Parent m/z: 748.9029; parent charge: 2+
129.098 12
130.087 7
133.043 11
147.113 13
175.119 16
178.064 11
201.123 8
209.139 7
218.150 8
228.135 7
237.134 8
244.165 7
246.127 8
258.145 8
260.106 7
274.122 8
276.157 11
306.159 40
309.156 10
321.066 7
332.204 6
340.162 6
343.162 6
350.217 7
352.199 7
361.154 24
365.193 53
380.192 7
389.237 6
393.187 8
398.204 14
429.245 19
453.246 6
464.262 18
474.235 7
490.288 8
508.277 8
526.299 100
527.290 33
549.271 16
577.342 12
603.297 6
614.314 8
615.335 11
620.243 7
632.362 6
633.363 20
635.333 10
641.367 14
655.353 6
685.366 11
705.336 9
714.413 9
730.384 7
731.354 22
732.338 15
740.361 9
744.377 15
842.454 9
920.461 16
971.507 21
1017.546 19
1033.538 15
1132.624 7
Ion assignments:
mz,ion
147.11,y1 +K
218.15,y2 +A
429.25,y4 +PN
526.30,y5 +P
920.46,y8 +HQE
1033.54,y9 +L
1132.62,y10 +V
635.33,y11++ +H
228.14,b2 +VQ
365.19,b3 +H
464.26,b4 +V
577.34,b5 +L
714.41,b6 +H
842.45,b7 +Q
971.51,b8 +E
130.09,y1-NH3
201.12,y2-NH3
508.28,y9-H2O++
209.14,HV-CO internal
237.13,HV internal
309.16,PPN internal
350.22,HVL internal
380.19,PPNA internal
Top hit: VQHVLHQEPPNAK
Est. probability: 99%
Modified residues: none | Calculated monoisotopic mass: 1495.7896 Da | Precursor error: +1.1 ppm | Intensity explained: 44% | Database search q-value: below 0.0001 | Protein: Glucosidase II subunit alpha (g.32594, A0A1B6GNL0) | Position in protein: 108-120

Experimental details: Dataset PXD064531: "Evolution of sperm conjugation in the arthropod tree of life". The sample: organism: Cuerna striata; material: spermatostyles (pooled from several males); extract: SDS-PAGE gel slice, in-gel tryptic digest; fraction: gel slice 2. Protein cleavage by trypsin. The instrument used was Orbitrap Fusion Lumos.